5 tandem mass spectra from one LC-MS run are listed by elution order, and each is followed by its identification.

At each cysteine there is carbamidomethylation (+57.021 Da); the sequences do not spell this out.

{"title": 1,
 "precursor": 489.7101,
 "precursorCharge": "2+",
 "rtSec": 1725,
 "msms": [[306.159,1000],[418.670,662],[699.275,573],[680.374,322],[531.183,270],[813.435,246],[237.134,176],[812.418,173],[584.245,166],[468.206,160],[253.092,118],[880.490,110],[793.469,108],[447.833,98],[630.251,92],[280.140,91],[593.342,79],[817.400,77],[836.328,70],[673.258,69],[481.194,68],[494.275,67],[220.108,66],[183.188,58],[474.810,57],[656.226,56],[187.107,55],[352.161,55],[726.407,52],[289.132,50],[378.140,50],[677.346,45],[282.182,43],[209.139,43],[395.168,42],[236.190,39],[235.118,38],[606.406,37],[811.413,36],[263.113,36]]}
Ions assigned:
mz,ion
306.159,y2
584.245,y4
699.275,y5
836.328,y6
418.670,y6(2+)
280.140,b2
395.168,b3
673.258,b5
289.132,y2-NH3
481.194,precursor-NH3(2+)
253.092,internal-HD
531.183,internal-HDYD
Matches:
* (carb)-VHDYDMR (probable)

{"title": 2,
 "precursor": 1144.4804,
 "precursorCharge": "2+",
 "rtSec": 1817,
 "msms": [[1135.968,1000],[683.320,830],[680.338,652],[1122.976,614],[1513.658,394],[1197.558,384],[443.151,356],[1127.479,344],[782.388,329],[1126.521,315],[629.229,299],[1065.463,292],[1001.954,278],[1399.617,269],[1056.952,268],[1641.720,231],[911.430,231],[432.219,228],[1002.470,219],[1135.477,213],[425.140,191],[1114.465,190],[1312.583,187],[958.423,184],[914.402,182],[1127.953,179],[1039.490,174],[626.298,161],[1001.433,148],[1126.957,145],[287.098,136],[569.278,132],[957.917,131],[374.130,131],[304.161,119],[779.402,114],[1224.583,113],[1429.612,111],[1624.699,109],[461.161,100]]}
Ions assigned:
mz,ion
304.161,y2
432.219,y3
569.278,y4
626.298,y5
683.320,y6
782.388,y7
911.430,y8
1039.490,y9
1126.521,y10
1197.558,y11
1312.583,y12
1399.617,y13
1513.658,y14
1641.720,y15
914.402,y16(2+)
957.917,y17(2+)
1001.433,y18(2+)
1065.463,y19(2+)
287.098,b2
374.130,b3
461.161,b4
1624.699,y15-NH3
1056.952,y19-NH3(2+)
443.151,b4-H2O
629.229,b5-H2O
1135.477,precursor-H2O(2+)
1135.968,precursor-NH3(2+)
958.423,y17(2+)+i
Matches:
* (carb)-DQSSWQNSDASQEVGGHQER (secure)

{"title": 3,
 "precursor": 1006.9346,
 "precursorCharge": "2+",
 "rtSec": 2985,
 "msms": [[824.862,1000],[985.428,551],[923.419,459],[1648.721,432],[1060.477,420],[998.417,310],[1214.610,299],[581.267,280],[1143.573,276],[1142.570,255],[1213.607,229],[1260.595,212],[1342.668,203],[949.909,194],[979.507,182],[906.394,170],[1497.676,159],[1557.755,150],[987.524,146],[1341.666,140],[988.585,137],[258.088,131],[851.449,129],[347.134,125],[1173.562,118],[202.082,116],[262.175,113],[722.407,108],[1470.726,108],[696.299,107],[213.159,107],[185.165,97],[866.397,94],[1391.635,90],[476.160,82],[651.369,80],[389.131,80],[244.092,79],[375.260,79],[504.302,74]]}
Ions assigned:
mz,ion
581.267,y4
696.299,y5
866.397,y7
923.419,y8
1060.477,y9
1173.562,y10
1260.595,y11
1391.635,y12
1648.721,y14
824.862,y14(2+)
906.394,y15(2+)
949.909,y16(2+)
202.082,b2
347.134,b3-H2O
998.417,precursor-NH3(2+)
244.092,internal-DQ
258.088,internal-PC
389.131,internal-PCM
476.160,internal-PCMS
Matches:
* (carb)-ASYPCMSLHGGIDQYDR (secure)

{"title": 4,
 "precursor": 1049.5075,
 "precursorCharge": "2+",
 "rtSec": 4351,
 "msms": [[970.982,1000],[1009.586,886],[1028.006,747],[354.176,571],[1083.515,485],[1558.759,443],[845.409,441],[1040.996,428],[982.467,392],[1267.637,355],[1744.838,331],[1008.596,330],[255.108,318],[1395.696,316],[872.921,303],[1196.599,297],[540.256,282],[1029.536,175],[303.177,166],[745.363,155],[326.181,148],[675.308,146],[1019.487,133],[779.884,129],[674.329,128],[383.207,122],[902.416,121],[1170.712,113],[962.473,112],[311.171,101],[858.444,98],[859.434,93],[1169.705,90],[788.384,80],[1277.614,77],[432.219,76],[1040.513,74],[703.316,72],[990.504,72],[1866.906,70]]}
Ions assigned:
mz,ion
303.177,y2
432.219,y3
675.308,y5
788.384,y6
845.409,y7
982.467,y8
1083.515,y9
1196.599,y10
1267.637,y11
1395.696,y12
1558.759,y13
779.884,y13(2+)
1744.838,y14
872.921,y14(2+)
970.982,y16(2+)
255.108,b2
354.176,b3
540.256,b4
703.316,b5
902.416,b7
962.473,y16-NH3(2+)
326.181,a3
1040.996,precursor-NH3(2+)
383.207,internal-PVW
674.329,internal-PVWYQ
745.363,internal-PVWYQA
Matches:
* (carb)-NPVWYQALTHGLNEEQR (secure)

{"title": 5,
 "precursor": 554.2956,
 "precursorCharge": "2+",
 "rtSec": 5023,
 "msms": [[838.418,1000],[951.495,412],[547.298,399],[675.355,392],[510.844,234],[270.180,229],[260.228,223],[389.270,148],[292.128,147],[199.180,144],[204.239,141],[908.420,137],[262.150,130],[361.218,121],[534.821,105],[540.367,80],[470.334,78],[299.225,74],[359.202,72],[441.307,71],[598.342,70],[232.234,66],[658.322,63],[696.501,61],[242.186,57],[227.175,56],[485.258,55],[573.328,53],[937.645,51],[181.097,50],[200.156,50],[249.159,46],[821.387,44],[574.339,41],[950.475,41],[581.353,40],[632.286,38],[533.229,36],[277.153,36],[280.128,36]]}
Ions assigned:
mz,ion
262.150,y2
361.218,y3
547.298,y4
675.355,y5
838.418,y6
951.495,y7
270.180,b2
658.322,y5-NH3
821.387,y6-NH3
242.186,a2
249.159,internal-IY-CO
277.153,internal-IY
292.128,internal-YQ
Matches:
* (carb)-LIYQWVSR (probable)

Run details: Organism: Homo sapiens. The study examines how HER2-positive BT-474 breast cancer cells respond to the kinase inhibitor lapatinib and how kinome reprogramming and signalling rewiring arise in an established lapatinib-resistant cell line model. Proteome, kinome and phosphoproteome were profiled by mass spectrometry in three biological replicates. Sample details: strain: BT-474; material: cultured breast cancer cells; extract: full proteome, hydrophilic strong anion exchange fractionation; fraction: 17. enzyme=trypsin. MS2 fragmentation method: HCD.